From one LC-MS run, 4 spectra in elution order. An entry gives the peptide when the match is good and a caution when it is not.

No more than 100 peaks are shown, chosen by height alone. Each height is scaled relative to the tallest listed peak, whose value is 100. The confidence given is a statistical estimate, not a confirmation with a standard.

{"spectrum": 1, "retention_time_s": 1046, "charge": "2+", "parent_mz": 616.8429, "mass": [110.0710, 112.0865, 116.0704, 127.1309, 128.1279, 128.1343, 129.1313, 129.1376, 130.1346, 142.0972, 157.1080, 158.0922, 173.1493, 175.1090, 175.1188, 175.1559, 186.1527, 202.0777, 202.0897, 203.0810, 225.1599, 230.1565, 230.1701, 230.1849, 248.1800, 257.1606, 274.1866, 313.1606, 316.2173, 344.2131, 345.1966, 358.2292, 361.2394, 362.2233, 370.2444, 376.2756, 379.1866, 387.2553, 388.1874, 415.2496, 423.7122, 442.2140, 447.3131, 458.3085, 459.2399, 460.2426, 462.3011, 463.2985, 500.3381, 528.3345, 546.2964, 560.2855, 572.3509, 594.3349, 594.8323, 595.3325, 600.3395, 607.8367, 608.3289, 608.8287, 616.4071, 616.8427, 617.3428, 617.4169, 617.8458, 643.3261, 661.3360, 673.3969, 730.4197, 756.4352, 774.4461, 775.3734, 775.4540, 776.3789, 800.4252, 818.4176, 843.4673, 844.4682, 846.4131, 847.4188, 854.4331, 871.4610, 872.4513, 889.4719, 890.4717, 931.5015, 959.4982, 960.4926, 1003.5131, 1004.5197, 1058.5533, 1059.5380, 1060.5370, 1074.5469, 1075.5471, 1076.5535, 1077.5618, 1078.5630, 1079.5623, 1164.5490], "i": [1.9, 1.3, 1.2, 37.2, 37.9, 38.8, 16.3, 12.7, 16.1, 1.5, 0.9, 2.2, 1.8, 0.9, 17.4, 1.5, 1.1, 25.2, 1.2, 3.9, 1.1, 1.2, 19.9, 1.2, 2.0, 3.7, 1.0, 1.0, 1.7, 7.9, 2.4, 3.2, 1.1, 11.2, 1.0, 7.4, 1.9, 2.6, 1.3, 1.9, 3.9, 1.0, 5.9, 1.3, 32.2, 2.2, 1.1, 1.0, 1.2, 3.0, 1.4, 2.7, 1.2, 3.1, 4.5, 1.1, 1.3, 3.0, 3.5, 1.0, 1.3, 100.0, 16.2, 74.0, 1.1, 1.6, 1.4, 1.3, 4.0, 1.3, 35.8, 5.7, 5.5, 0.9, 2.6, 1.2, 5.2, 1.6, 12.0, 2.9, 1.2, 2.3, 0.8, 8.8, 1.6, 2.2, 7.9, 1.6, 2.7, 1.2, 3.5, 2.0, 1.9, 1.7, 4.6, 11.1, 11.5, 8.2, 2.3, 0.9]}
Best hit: (tmt)-NN(deam)TTNALVR, 99%
Chemical formula: C48[13C]4H90N15[15N]O18; Precursor mass error: -0.9 ppm; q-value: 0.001
Explained peaks: imm. R-NH3 112.0865; reporter ion 127.1309; reporter ion 128.1279; reporter ion 128.1343; reporter ion 129.1313; reporter ion 129.1376; reporter ion 130.1346; y1-H2O 157.1080; y1-NH3 158.0922; y1 175.1188; whole tag 230.1701; y2-NH3 257.1606; y2 274.1866; a1 316.2173; b1 344.2131; y3-NH3 370.2444; b2-NH3 442.2140; y4 458.3085; b2 459.2399; b2 13C 460.2426; b3 560.2855; y5 572.3509; precursor-H2O++ 607.8367; precursor-NH3++ 608.3289; precursor-NH3++ 13C 608.8287; precursor++ 616.8427; precursor++ 13C 617.3428; precursor++ 13C2 617.8458; b4-H2O 643.3261; b4 661.3360; y6 673.3969; y7-H2O 756.4352; y7 774.4461; b5 775.3734; y7 13C 775.4540; b5 13C 776.3789; a6 818.4176; b6 846.4131; b6 13C 847.4188; y8-H2O 871.4610; y8-NH3 872.4513; y8 889.4719; y8 13C 890.4717; a7 931.5015; b7 959.4982

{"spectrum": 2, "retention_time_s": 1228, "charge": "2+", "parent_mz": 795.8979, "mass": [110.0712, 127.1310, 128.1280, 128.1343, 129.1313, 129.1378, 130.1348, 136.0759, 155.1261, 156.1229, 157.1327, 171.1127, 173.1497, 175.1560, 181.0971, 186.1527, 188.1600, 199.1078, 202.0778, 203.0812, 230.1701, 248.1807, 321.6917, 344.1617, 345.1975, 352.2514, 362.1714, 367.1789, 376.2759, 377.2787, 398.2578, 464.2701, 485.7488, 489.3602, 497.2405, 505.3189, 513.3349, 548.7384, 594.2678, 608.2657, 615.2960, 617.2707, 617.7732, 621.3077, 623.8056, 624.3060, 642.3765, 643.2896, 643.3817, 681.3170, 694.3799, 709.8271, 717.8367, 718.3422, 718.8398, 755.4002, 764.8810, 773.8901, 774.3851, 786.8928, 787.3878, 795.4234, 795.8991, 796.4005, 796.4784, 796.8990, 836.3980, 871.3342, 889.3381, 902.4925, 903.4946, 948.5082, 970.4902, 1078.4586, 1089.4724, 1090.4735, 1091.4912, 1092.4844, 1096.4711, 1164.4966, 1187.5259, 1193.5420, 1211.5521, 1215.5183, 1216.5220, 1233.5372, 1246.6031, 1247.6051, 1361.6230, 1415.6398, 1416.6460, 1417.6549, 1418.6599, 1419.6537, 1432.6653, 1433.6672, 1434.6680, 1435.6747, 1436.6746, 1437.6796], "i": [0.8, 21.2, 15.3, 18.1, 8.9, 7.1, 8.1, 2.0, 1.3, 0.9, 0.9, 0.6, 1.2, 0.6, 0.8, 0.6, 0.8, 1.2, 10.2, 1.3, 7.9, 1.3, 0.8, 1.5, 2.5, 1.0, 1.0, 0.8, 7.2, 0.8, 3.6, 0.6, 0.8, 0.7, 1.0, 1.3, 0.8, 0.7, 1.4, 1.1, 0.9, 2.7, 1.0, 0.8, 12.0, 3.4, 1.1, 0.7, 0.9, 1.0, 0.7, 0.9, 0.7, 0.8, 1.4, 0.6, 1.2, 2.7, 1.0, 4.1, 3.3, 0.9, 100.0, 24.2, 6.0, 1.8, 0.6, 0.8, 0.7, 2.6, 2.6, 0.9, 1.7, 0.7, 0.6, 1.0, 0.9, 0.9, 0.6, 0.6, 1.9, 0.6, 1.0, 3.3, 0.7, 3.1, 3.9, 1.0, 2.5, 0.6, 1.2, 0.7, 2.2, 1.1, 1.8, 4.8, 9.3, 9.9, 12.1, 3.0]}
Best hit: no reliable match

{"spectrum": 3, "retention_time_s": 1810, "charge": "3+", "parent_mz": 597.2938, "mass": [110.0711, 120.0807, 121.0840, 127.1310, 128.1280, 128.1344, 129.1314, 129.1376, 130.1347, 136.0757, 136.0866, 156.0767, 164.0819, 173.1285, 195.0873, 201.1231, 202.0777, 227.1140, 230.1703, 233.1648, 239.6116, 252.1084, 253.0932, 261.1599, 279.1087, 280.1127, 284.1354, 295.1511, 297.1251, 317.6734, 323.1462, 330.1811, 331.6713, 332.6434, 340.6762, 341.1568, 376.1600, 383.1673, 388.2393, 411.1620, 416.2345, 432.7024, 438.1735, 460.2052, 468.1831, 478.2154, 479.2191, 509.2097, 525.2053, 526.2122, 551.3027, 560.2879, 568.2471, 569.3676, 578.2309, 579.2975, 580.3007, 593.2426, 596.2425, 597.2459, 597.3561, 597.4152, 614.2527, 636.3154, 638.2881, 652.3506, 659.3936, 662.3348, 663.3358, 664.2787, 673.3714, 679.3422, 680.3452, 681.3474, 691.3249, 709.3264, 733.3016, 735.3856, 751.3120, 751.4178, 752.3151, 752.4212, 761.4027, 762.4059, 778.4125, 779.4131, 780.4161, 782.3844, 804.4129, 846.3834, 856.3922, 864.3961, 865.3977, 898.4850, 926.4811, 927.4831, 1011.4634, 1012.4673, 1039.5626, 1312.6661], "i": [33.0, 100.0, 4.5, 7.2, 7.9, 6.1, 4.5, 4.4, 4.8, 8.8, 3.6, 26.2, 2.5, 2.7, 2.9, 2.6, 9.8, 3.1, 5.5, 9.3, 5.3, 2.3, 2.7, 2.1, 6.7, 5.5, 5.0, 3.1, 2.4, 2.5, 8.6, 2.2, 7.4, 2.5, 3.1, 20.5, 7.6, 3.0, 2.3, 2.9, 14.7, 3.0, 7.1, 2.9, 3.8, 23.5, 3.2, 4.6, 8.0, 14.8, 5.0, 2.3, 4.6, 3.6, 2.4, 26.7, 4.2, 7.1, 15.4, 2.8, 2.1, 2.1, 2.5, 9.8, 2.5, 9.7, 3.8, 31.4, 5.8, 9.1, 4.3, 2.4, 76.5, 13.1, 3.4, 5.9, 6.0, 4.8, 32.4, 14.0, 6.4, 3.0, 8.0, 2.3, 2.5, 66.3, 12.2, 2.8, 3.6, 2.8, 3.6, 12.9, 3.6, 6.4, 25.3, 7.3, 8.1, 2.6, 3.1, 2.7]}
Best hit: (tmt)-GEYTVFLSADHGGAH, 99%
Chemical formula: C77[13C]4H117N20[15N]O25; Precursor mass error: -2.1 ppm; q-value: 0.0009
Explained peaks: imm. H 110.0711; imm. F 120.0807; imm. F 13C 121.0840; reporter ion 127.1310; reporter ion 128.1280; reporter ion 128.1344; reporter ion 129.1314; reporter ion 129.1376; reporter ion 130.1347; imm. Y 136.0757; y1 156.0767; internal-TV-CO 173.1285; internal-HG 195.0873; internal-TV 201.1231; y2 227.1140; whole tag 230.1703; internal-FL-CO 233.1648; y5++ 239.6116; internal-HGG 252.1084; internal-DH 253.0932; internal-FL 261.1599; y3 284.1354; y6++ 297.1251; y4-H2O 323.1462; y7++ 332.6434; y4 341.1568; y8++ 376.1600; a2 388.2393; internal-SADH 411.1620; b2 416.2345; y9++ 432.7024; y5 478.2154; y5 13C 479.2191; a3 551.3027; b3 579.2975; b3 13C 580.3007; y6 593.2426; a4 652.3506; b4-H2O 662.3348; b4-H2O 13C 663.3358; y7 664.2787; b4 680.3452; b4 13C 681.3474; y8-H2O 733.3016; y8 751.3120; a5 751.4178; y8 13C 752.3151; a5 13C 752.4212; b5-H2O 761.4027; b5-H2O 13C 762.4059; b5 779.4131; b5 13C 780.4161; b13++ 782.3844; y9-H2O 846.3834; y9 864.3961; y9 13C 865.3977; a6 898.4850; b6 926.4811; b6 13C 927.4831; y10 1011.4634; y10 13C 1012.4673; b7 1039.5626; b10 1312.6661

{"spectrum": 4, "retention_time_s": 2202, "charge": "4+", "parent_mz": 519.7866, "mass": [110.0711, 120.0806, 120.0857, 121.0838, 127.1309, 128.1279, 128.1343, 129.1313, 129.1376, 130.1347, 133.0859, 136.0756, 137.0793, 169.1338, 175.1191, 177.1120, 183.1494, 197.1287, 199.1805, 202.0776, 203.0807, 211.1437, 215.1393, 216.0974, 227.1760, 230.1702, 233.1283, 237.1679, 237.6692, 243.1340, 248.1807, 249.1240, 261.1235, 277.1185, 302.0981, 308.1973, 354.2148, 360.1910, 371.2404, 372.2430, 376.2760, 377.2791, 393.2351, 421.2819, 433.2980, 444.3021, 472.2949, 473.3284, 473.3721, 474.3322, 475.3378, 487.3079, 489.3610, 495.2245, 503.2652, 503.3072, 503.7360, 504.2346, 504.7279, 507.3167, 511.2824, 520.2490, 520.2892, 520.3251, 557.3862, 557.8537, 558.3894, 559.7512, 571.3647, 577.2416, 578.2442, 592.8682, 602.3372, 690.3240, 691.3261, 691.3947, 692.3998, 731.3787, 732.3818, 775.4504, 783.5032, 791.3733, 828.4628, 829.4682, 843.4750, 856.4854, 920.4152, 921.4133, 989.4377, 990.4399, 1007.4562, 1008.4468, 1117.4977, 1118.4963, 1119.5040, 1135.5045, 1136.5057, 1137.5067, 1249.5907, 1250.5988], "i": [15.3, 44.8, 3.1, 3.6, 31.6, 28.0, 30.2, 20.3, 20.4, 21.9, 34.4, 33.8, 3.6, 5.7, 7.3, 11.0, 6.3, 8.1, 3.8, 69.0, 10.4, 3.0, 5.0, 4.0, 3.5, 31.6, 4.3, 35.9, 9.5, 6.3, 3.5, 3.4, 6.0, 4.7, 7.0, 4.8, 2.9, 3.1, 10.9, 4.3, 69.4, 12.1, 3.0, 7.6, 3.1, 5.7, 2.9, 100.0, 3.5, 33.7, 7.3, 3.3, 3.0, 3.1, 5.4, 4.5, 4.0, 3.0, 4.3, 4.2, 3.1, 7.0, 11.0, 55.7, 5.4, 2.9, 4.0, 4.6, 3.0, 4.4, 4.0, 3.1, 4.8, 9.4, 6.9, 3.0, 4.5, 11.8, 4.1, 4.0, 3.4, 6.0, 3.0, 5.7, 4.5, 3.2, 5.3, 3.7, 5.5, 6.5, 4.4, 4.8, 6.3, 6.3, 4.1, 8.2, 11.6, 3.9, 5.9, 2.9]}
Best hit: FEYHITESQLLEIPK(tmt), 99%
Chemical formula: C94[13C]4H151N20[15N]O28; Precursor mass error: +1.5 ppm; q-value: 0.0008
Explained peaks: imm. H 110.0711; imm. F 120.0806; imm. F 13C 121.0838; reporter ion 127.1309; reporter ion 128.1279; reporter ion 128.1343; reporter ion 129.1313; reporter ion 129.1376; reporter ion 130.1347; imm. Y 136.0756; imm. Y 13C 137.0793; internal-IP-CO 183.1494; internal-IT-H2O 197.1287; internal-LL-CO 199.1805; internal-IP 211.1437; internal-IT 215.1393; internal-SQ 216.0974; internal-LL 227.1760; whole tag 230.1702; y2++ 237.1679; y2++ 13C 237.6692; internal-LE 243.1340; a2 249.1240; b2 277.1185; y1 376.2760; y1 13C 377.2791; y2 473.3284; y2 13C 474.3322; y2 13C2 475.3378; b8-H2O++ 495.2245; b4 577.2416; b5 690.3240; b5 13C 691.3261; b6 791.3733; b7 920.4152; b7 13C 921.4133; b8-H2O 989.4377; b8-H2O 13C 990.4399; b8 1007.4562; b9-H2O 1117.4977; b9-H2O 13C 1118.4963; b9-H2O 13C2 1119.5040; b9 1135.5045

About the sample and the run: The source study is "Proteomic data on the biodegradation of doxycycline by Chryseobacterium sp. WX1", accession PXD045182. The analysed material came from Chryseobacterium sp. P567. Conditions of this sample: strain: WX1; material: cells; time: 24 h; medium: doxycycline degradation medium. Proteins were subjected to digestion with trypsin. Fragmentation by HCD; spectra measured on Orbitrap Exploris 480.